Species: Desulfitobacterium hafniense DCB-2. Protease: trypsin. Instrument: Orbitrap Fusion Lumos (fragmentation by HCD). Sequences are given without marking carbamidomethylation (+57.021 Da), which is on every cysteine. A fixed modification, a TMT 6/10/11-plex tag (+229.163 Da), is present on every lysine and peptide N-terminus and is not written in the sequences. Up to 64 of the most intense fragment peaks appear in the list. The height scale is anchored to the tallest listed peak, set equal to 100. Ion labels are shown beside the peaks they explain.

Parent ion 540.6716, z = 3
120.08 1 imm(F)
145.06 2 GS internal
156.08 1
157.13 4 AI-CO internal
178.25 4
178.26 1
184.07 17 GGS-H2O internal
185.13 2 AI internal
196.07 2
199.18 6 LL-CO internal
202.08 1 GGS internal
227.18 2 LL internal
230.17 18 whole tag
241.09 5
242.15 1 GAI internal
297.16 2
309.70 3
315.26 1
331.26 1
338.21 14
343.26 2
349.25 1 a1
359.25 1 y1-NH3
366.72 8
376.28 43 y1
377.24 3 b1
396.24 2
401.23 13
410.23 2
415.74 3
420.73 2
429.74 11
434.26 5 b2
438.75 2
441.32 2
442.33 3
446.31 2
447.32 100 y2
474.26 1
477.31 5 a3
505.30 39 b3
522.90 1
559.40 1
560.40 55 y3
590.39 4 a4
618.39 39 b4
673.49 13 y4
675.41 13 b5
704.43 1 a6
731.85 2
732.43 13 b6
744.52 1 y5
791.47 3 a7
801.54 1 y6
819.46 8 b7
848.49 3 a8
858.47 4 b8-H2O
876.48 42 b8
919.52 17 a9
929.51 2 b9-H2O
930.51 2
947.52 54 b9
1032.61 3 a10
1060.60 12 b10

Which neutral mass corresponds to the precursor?
By the relation M = (m/z − 1.00728) × 3, M is 1618.993 Da.

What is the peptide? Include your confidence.
1. FGAIGGSGALLAK (prob. 0.99)

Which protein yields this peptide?
Hydro-lyase, Fe-S type, tartrate/fumarate subfamily, beta subunit (Dhaf_4396, B8FVJ9), residues 123 to 135.